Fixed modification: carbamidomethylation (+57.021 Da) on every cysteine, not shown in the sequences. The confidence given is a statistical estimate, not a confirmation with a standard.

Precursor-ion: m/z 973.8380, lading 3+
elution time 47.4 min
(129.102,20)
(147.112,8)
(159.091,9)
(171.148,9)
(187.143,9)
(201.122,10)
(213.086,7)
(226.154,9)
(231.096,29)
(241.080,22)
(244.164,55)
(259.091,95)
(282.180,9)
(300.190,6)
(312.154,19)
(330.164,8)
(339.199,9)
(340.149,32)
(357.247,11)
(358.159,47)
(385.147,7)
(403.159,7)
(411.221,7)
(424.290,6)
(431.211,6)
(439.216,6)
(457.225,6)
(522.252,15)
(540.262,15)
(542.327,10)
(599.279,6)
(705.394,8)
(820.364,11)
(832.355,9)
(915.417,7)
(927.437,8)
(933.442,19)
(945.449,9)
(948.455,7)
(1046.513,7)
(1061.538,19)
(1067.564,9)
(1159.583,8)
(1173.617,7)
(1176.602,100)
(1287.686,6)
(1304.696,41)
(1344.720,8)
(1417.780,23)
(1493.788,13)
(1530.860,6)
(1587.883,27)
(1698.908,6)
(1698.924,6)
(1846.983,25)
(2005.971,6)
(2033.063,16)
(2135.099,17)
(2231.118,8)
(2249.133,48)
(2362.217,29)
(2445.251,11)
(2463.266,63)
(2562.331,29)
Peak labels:
147.112  y1 +K
244.164  y2 +P
357.247  y3 +L
542.327  y5 +GQ
705.394  y6 +Y
1176.602  y10
1304.696  y11 +K
1417.780  y12 +L
1530.860  y13 +L
1587.883  y14 +G
1846.983  y16 +MQ
2033.063  y17 +W
1067.564  y18 2+ +T
2249.133  y19 +D
2362.217  y20 +I
2463.266  y21 +T
2562.331  y22 +V
259.091  b2 +EE
358.159  b3 +V
457.225  b4 +V
129.102  y1-H2O
226.154  y2-H2O
1061.538  y9-H2O
1159.583  y10-NH3
1698.924  y15-NH3
2231.118  y19-H2O
2445.251  y21-H2O
241.080  b2-H2O
340.149  b3-H2O
439.216  b4-H2O
540.262  b5-H2O
231.096  a2
330.164  a3
201.122  int VT
282.180  int VVT-H2O
300.190  int VVT
339.199  int QLP
385.147  int DTW-H2O
403.159  int DTW
431.211  int TIDT
159.091  imm(W)
Sequence: EEVVTIDTWMQGLLKPTCLYGQLPK
Certainty: 0.99
Other candidates: -
PTMs: only the fixed ones; Molecular formula: C132H211N31O39S2; Monoisotopic mass: 2918.4922 Da; Matched intensity: 81%; Bond coverage: 18 of 24; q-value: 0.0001; Stretches of unproven order: M10-Q11, P16-L19, G21-Q22

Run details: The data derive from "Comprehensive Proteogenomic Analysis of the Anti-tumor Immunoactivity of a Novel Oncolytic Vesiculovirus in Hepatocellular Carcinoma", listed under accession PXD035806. Source species: Mus musculus. Proteomic profiling of mouse tumor and tissue samples after treatment with the oncolytic Jurona virus in hepatocellular carcinoma models. Treated tumors are compared with PBS-injected controls, and some groups also received anti-PD-1. Sample conditions: extract: FFPE tissue, SDS lysis, FASP trypsin digestion. Enzymatic digestion was performed using trypsin. Spectra were acquired on Orbitrap Exploris 480.